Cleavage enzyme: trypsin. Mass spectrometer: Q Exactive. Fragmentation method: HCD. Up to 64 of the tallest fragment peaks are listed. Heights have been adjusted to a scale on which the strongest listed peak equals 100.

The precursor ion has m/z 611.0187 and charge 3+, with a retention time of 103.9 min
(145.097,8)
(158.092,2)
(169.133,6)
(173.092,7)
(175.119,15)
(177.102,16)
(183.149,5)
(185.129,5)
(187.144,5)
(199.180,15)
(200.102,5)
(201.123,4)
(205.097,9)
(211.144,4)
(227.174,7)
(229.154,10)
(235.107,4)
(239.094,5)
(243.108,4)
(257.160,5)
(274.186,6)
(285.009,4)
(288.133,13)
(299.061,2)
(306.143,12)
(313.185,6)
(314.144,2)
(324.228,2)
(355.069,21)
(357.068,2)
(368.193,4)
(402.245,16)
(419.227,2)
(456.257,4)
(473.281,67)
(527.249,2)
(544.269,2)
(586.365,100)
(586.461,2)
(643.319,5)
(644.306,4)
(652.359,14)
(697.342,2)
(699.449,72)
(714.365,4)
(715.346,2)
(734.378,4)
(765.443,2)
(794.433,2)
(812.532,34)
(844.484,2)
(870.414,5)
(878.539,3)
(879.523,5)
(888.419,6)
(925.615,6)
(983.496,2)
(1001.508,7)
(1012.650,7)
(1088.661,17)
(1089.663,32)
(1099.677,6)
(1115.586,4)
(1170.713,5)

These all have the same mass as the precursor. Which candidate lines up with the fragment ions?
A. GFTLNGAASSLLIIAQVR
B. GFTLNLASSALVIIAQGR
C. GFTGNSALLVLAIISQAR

A, namely GFTLNGAASSLLIIAQVR. Matched b and y ions per candidate: 14 for A, 4 for B and 3 for C.

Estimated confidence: 99%
Fragment annotation:
586.37,y5
699.45,y6
473.28,y4
812.53,y7
402.25,y3
177.10,a2
175.12,y1
199.18,int LL-CO
288.13,b3-H2O
306.14,b3
205.10,b2
1001.51,b11-H2O
227.17,int LL
1012.65,y9
1099.68,y10
888.42,b10-H2O
274.19,y2
313.19,int IAQ
925.62,y8
200.10,int AQ
1170.71,y11
185.13,int IA
643.32,b7-H2O
257.16,y2-NH3
243.11,int NGA
201.12,int SL
456.26,y4-NH3
644.31,b7-NH3
158.09,y1-NH3
419.23,b4
314.14,int NGAA